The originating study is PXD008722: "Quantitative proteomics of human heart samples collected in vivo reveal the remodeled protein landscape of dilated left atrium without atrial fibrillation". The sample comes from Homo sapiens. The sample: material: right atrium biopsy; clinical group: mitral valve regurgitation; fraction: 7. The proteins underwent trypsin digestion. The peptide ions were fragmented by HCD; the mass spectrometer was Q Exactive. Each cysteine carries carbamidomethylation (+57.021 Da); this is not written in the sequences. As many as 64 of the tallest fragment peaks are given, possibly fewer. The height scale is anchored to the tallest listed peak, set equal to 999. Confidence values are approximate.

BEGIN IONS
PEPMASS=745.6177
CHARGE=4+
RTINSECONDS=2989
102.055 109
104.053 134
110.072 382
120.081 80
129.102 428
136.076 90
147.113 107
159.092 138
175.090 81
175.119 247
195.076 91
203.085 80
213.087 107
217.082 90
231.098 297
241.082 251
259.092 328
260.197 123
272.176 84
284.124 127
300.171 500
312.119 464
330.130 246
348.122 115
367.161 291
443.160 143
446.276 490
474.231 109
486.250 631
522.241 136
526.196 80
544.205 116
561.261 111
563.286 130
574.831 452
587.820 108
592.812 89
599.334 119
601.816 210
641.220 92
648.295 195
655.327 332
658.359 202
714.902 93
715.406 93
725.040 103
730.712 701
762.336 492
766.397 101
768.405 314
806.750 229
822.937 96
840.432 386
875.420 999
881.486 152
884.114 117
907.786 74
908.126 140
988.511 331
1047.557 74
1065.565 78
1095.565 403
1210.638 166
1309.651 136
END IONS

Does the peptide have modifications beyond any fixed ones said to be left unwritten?
No modifications to list.

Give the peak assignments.
175.119 y1 +R, 474.231 y4 +PSD, 561.261 y5 +S, 648.295 y6 +S, 762.336 y7 +N, 875.420 y8 +L, 988.511 y9 +I, 563.286 y10^2+ +H, 1309.651 y12 +PS, 655.327 y12^2+, 1095.565 y21^2+, 730.712 y21^3+, 768.405 y22^3+ +L, 806.750 y23^3+ +D, 840.432 y24^3+ +T, 884.114 y25^3+ +M, 907.786 y26^3+ +A, 259.092 b2 +EE, 330.130 b3 +A, 241.082 b2-H2O, 312.119 b3-H2O, 443.160 b4-H2O, 544.205 b5-H2O, 102.055 a1, 231.098 a2, 175.090 internal AM-CO, 203.085 internal AM, 217.082 internal TD, 348.122 internal MTD, 104.053 imm. M, 110.072 imm. H, 908.126 y26^3+ M+1

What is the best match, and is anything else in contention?
EEAMTDLPAGDRLTGIPSHILNSSPSDR
Probability correct: 99%

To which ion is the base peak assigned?
That peak, m/z 875.420, is y8: the last 8 residues (LNSSPSDR), charge 1+.